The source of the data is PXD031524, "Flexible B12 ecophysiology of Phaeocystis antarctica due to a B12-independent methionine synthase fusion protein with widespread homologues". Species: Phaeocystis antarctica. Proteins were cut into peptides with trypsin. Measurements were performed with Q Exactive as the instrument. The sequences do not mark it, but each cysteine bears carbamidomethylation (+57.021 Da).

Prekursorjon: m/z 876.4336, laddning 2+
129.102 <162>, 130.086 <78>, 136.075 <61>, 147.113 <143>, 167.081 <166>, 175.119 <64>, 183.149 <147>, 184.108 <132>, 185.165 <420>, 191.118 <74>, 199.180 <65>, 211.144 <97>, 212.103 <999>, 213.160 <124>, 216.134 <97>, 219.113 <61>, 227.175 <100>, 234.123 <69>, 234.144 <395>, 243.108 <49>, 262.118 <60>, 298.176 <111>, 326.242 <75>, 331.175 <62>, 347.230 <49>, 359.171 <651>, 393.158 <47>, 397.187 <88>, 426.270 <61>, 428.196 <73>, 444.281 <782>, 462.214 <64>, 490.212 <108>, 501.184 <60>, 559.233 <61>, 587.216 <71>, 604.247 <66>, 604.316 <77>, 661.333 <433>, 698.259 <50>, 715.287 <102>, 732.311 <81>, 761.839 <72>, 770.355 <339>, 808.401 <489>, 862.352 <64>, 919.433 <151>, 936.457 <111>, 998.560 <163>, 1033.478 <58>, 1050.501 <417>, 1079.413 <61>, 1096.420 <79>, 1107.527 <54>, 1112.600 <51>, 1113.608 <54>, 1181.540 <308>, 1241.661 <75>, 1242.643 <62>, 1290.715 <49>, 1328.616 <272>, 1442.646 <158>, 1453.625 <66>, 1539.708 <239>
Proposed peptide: VIPNFMNQFGCPLSK 99%
PTMs: only the fixed ones
Elemental formula: C79H122N20O21S2
Error: -0.5 ppm
Matched intensity: 80%
Source protein: Peptidyl-prolyl cis-trans isomerase (PANT1444_LOCUS16962, A0A6T7TC19)
Position in protein: 80-94
Protein's organism: Phaeocystis antarctica
Measured neutral mass: 1750.853 Da
Ions assigned: y1-H2O 129.102, y1-NH3 130.086, y1 147.113, IP-CO internal 183.149, PN-CO internal 184.108, a2 185.165, IP internal 211.144, PN internal 212.103, b2 213.160, y2-H2O 216.134, NF-CO internal 234.123, y2 234.144, NQ internal 243.108, NF internal 262.118, PLS internal 298.176, y3 347.230, PNF internal 359.171, NFM internal 393.158, y4-H2O 426.270, GCPL internal 428.196, y4 444.281, PNFM internal 490.212, y5 604.316, y6 661.333, PNFMNQ internal 732.311, y13-NH3++ 761.839, y13++ 770.355, y7 808.401, y8-NH3 919.433, y8 936.457, y9-NH3 1033.478, y9 1050.501, y10 1181.540, y11 1328.616, y12 1442.646, y13 1539.708